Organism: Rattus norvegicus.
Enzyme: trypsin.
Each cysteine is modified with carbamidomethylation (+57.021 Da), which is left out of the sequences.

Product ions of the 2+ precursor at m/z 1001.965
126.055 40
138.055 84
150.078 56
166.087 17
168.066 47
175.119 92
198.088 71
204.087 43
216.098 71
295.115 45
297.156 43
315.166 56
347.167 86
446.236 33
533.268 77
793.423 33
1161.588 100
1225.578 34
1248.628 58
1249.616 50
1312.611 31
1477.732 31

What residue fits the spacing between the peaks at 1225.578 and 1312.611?
The gap amounts to 87.033; the matching residue is serine (S) at residue mass 87.032.

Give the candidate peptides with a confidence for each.
NTVM(+15.99)TQSPTSM(+15.99)FISVGDR - very high, 99%

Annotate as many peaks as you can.
175.12 y1 | 347.17 y3 | 446.24 y4 | 533.27 y5 | 793.42 y7 | 1225.58 y11 | 1312.61 y12 | 216.10 b2 | 315.17 b3 | 1161.59 y11-64 | 1248.63 y12-64 | 1477.73 y14-64 | 198.09 b2-18 | 297.16 b3-18